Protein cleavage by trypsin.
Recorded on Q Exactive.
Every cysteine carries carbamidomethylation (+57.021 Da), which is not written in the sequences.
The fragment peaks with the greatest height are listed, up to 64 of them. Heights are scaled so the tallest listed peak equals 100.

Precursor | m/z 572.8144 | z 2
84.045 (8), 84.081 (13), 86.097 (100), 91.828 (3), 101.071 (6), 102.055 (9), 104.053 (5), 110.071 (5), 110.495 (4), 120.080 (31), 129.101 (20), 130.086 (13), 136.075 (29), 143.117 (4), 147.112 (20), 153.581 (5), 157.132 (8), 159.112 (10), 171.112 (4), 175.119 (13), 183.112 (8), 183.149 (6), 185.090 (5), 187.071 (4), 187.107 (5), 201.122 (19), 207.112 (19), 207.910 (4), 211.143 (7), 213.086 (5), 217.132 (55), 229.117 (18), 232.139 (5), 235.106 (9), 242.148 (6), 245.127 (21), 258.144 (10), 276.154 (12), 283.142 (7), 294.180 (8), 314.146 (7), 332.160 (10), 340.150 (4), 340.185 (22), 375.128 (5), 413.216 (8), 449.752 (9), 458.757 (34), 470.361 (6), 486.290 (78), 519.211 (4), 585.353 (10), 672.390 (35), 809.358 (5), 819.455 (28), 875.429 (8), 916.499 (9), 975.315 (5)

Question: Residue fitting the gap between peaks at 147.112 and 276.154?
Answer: Difference 129.042, in line with glutamate (E) (residue mass 129.043).

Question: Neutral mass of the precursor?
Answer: With 1.00728 as the proton mass, (m/z − 1.00728) × 2 = 1143.614 Da.

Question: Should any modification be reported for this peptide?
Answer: No reportable modification.

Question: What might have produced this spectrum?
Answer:
1) IDPFSVPLEK	very strong, 99%

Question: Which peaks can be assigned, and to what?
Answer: 147.112 (y1 +K), 276.154 (y2 +E), 486.290 (y4 +PL), 585.353 (y5 +V), 672.390 (y6 +S), 819.455 (y7 +F), 916.499 (y8 +P), 458.757 (y8^2), 229.117 (b2 +ID), 129.101 (y1-H2O), 130.086 (y1-NH3), 258.144 (y2-H2O), 449.752 (y8-H2O^2), 201.122 (a2), 159.112 (int SV-CO), 183.149 (int PL-CO), 185.090 (int DP-CO), 187.107 (int SV), 207.112 (int FS-CO), 211.143 (int PL), 213.086 (int DP), 217.132 (int PF-CO), 235.106 (int FS), 245.127 (int PF), 314.146 (int PFS-H2O), 332.160 (int PFS), 340.185 (int PLE), 84.045 (imm E-H2O), 84.081 (imm K-NH3), 86.097 (imm L/I), 102.055 (imm E), 120.080 (imm F)

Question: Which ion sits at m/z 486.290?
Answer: The annotation at m/z 486.290 is y4, which stands for the last 4 residues (PLEK), charge 1+.

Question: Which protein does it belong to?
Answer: TldD/PmbA family protein (NITMOv2_4831, A0A0K2GK14), residues 118 to 127.

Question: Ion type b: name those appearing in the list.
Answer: b2.